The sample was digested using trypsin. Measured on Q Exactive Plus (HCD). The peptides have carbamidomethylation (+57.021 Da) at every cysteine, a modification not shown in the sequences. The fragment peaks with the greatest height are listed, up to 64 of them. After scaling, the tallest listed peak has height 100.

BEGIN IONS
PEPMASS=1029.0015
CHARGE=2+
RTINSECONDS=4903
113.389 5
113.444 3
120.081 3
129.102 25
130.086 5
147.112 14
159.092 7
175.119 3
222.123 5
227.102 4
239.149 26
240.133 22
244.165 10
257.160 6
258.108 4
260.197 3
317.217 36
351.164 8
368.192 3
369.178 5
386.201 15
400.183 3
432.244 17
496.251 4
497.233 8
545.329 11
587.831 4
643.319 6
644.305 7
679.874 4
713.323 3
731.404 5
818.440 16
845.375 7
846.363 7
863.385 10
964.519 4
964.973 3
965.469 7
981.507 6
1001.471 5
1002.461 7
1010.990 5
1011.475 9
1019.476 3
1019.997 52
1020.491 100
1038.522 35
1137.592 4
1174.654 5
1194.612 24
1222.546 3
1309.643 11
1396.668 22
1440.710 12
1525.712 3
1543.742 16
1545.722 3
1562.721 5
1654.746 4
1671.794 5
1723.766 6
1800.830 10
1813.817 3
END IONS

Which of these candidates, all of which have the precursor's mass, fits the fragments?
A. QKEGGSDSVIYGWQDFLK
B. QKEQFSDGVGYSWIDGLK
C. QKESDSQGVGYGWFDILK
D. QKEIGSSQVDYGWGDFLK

B (QKEQFSDGVGYSWIDGLK).

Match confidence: 99%
Annotation: 120.081 Imm-F; 129.102 y1-H2O+; 130.086 y1-NH3+; 147.112 y1+; 159.092 Imm-W; 239.149 b2-H2O+; 240.133 b2-NH3+; 257.160 b2+; 258.108 EQ internal; 260.197 y2+; 317.217 y3+; 368.192 b3-H2O+; 369.178 b3-NH3+; 386.201 b3+; 432.244 y4+; 496.251 b4-H2O+; 497.233 b4-NH3+; 545.329 y5+; 643.319 b5-H2O+; 644.305 b5-NH3+; 731.404 y6+; 818.440 y7+; 845.375 b7-H2O+; 846.363 b7-NH3+; 863.385 b7+; 964.973 y17++; 965.469 y17++ isotope; 981.507 y8+; 1001.471 b9-H2O+; 1002.461 b9-NH3+; 1019.476 b9+; 1019.997 precursor-H2O++; 1020.491 precursor-NH3++; 1038.522 y9+; 1137.592 y10+; 1194.612 y11+; 1222.546 b11-NH3+; 1309.643 y12+; 1396.668 y13+; 1525.712 y14-H2O+; 1543.742 y14+; 1671.794 y15+; 1723.766 b15-NH3+; 1800.830 y16+